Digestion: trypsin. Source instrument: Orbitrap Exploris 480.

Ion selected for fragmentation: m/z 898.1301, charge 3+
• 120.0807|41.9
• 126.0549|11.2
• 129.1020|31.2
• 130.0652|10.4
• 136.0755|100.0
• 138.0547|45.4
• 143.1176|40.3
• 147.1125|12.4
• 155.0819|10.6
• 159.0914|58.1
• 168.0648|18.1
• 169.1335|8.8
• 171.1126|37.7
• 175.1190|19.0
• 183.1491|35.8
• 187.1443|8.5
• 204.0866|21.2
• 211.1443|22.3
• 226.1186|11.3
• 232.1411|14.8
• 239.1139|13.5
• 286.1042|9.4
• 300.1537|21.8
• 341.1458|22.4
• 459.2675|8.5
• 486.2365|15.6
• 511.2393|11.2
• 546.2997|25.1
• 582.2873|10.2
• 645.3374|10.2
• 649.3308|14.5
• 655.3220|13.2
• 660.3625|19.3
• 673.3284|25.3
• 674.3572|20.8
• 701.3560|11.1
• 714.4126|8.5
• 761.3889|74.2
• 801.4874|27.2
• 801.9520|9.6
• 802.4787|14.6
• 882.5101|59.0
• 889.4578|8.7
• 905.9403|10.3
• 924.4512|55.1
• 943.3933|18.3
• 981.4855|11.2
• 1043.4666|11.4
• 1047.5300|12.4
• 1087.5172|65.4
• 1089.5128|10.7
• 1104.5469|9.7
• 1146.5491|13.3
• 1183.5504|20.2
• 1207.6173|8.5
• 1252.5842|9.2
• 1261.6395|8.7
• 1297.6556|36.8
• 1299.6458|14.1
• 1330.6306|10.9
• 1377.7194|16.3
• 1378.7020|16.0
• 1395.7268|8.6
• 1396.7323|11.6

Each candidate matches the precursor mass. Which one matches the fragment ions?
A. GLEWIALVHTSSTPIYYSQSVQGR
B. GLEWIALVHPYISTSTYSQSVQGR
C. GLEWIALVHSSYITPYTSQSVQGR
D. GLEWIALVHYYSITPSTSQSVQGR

Answer: A, GLEWIALVHTSSTPIYYSQSVQGR. b and y ions with a match: 18 for A, 14 for B, 13 for C and 13 for D.

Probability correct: 0.99
Peak labels: 136.0755 is immonium Y, 143.1176 is a2, 159.0914 is immonium W, 171.1126 is b2, 175.1190 is y1, 183.1491 is internal PI-28, 211.1443 is internal PI, 232.1411 is y2, 239.1139 is internal HT, 300.1537 is b3, 459.2675 is y4, 486.2365 is b4, 546.2997 is y5, 649.3308 is y11^2+, 674.3572 is y6, 761.3889 is y7, 882.5101 is b8, 905.9403 is y16^2+, 924.4512 is y8, 1047.5300 is y19^2+, 1087.5172 is y9, 1261.6395 is y22^2+, 1297.6556 is y11, 1377.7194 is b13-18, 1395.7268 is b13, 1396.7323 is b13 isotope